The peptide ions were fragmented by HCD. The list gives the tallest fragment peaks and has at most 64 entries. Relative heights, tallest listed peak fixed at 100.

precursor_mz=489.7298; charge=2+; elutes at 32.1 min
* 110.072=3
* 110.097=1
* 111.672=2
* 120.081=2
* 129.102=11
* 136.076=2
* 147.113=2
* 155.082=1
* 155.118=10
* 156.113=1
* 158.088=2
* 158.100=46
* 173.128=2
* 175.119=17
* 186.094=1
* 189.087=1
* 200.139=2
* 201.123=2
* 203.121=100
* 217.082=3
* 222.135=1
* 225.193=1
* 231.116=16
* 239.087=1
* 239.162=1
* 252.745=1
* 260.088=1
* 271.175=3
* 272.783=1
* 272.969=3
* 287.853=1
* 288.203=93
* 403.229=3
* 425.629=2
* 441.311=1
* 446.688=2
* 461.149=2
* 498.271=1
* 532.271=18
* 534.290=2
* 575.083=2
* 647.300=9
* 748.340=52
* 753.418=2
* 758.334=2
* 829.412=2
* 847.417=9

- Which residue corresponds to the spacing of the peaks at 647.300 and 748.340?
  Taking the difference yields 101.040, in agreement with threonine (T), residue mass 101.048.

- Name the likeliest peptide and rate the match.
  MVTDEDIR
Chance of being right: 99%

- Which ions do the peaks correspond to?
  {"int. VT-CO": 173.128, "y1": 175.119, "int. TD-CO": 189.087, "int. VT": 201.123, "a2": 203.121, "int. TD": 217.082, "b2": 231.116, "y2-NH3": 271.175, "y2": 288.203, "y3": 403.229, "int. TDED": 461.149, "y4": 532.271, "y5": 647.300, "y6": 748.340, "y7-H2O": 829.412, "y7": 847.417}

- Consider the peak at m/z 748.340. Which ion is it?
  You are looking at y6 at m/z 748.340, which corresponds to the last 6 residues (TDEDIR), charge 1+.